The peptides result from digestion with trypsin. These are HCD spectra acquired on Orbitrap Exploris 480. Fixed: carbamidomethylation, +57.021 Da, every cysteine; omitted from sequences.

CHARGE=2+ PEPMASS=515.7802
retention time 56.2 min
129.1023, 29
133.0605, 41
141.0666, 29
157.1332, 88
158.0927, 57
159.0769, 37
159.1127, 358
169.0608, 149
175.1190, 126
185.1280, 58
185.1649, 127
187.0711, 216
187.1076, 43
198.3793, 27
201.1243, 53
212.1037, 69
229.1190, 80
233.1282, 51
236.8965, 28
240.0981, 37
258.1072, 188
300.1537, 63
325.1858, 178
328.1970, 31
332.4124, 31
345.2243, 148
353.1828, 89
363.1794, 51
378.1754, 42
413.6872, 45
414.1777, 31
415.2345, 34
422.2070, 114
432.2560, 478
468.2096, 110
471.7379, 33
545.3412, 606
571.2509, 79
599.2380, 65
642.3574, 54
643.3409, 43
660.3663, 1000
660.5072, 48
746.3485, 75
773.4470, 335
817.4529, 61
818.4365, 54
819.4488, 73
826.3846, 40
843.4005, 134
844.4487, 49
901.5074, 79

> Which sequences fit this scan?
EGALDLSGLR [high]

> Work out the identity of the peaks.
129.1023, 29 unassigned
133.0605, 41 unassigned
141.0666, 29 unassigned
157.1332, 88 int. AL-CO
158.0927, 57 y1-NH3
159.0769, 37 a2
159.1127, 358 unassigned
169.0608, 149 b2-H2O
175.1190, 126 y1
185.1280, 58 int. AL
185.1649, 127 unassigned
187.0711, 216 b2
187.1076, 43 unassigned
198.3793, 27 unassigned
201.1243, 53 int. LS
212.1037, 69 unassigned
229.1190, 80 int. LD
233.1282, 51 unassigned
236.8965, 28 unassigned
240.0981, 37 b3-H2O
258.1072, 188 b3
300.1537, 63 int. ALD
325.1858, 178 unassigned
328.1970, 31 y3-NH3
332.4124, 31 unassigned
345.2243, 148 y3
353.1828, 89 b4-H2O
363.1794, 51 unassigned
378.1754, 42 unassigned
413.6872, 45 unassigned
414.1777, 31 unassigned
415.2345, 34 y4-NH3
422.2070, 114 unassigned
432.2560, 478 y4
468.2096, 110 b5-H2O
471.7379, 33 unassigned
545.3412, 606 y5
571.2509, 79 unassigned
599.2380, 65 unassigned
642.3574, 54 y6-H2O
643.3409, 43 y6-NH3
660.3663, 1000 y6
660.5072, 48 unassigned
746.3485, 75 unassigned
773.4470, 335 y7
817.4529, 61 unassigned
818.4365, 54 unassigned
819.4488, 73 unassigned
826.3846, 40 unassigned
843.4005, 134 unassigned
844.4487, 49 unassigned
901.5074, 79 y9

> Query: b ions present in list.
b2 and b3.

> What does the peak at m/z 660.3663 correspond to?
m/z 660.3663 is assigned as y6, that is, the last 6 residues (DLSGLR), charge 1+.

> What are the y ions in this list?
y1, y3, y4, y5, y6, y7 and y9.